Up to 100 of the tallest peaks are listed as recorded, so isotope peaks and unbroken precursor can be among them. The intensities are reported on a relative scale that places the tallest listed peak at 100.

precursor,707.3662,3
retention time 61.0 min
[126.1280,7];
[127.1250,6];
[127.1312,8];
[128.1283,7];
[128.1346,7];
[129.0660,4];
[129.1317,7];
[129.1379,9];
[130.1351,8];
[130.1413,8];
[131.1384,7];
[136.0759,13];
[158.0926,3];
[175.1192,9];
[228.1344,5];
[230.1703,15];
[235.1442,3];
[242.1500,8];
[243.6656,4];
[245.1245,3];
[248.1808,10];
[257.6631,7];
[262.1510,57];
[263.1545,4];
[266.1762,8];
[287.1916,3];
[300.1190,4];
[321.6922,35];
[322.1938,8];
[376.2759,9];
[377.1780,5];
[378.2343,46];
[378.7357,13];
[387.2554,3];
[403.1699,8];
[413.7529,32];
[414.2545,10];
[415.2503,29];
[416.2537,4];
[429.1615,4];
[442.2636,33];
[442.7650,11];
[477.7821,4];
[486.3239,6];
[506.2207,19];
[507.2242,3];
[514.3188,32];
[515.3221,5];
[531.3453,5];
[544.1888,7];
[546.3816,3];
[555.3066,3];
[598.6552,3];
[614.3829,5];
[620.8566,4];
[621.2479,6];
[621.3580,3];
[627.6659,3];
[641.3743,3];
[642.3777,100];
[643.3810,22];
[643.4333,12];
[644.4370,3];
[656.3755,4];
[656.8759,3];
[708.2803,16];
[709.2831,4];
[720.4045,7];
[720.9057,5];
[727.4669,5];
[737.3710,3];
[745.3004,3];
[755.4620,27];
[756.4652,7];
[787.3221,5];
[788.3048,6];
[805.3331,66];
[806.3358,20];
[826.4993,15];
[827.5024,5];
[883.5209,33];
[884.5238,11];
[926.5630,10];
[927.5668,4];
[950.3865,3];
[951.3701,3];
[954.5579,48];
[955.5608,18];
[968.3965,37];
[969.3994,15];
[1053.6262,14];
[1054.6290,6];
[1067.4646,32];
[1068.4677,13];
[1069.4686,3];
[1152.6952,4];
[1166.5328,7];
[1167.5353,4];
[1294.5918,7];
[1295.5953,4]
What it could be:
1) (tmt)-GQVQLAGAVVYPSDEDSR - very high
Modified residues: a TMT 6/10/11-plex tag on the N-terminus; Molecular formula: C88[13C]4H147N24[15N]O32; Theoretical neutral mass: 2119.0749 Da; Share of listed intensity explained: 74%; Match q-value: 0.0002; Neutral mass: 2119.077 Da; Stretches of unproven order: P12-S13
Fragment annotation: 642.3777: b4 | 805.3331: y7 | 262.1510: y2 | 954.5579: b8 | 968.3965: y8 | 883.5209: b7 | 514.3188: b3 | 1067.4646: y9 | 415.2503: b2 | 755.4620: b5 | 643.3810: b4 13C | 806.3358: y7 13C | 506.2207: y4 | 955.5608: b8 13C | 969.3994: y8 13C | 826.4993: b6 | 230.1703: intact tag | 1053.6262: b9 | 136.0759: imm. Y | 1068.4677: y9 13C | 884.5238: b7 13C | 926.5630: a8 | 175.1192: y1 | 129.1379: tag reporter | 130.1351: tag reporter | 127.1312: tag reporter | 242.1500: internal QL | 403.1699: y7²⁺ | 130.1413: tag reporter | 126.1280: tag reporter | 128.1346: tag reporter | 756.4652: b5 13C | 1166.5328: y10 | 128.1283: tag reporter | 129.1317: tag reporter | 1294.5918: y12 | 544.1888: internal PSDED | 131.1384: tag reporter | 788.3048: y7-NH3 | 486.3239: a3 | 127.1250: tag reporter | 621.2479: y5 | 1054.6290: b9 13C | 515.3221: b3 13C | 377.1780: y3 | 614.3829: a4 | 228.1344: internal QV | 787.3221: y7-H2O | 827.5024: b6 13C | 727.4669: a5 | 300.1190: internal PSD | 429.1615: internal PSDE | 263.1545: y2 13C | 129.0660: internal AG | 1167.5353: y10 13C | 416.2537: b2 13C | 1295.5953: y12 13C | 927.5668: a8 13C | 1152.6952: b10 | 245.1245: y2-NH3 | 158.0926: y1-NH3 | 950.3865: y8-H2O | 951.3701: y8-NH3 | 387.2554: a2 | 287.1916: b1 | 507.2242: y4 13C | 1069.4686: y9 13C2

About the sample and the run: The specimen is from Drosophila melanogaster. Sample conditions: run type: fraction series; strain: w1118; material: thorax (skeletal muscle), male; mixed conditions: age 1 week and 8 weeks; fraction: 13. Enzyme used for proteolysis: trypsin. The instrument was Orbitrap Fusion, and the fragmentation method was HCD.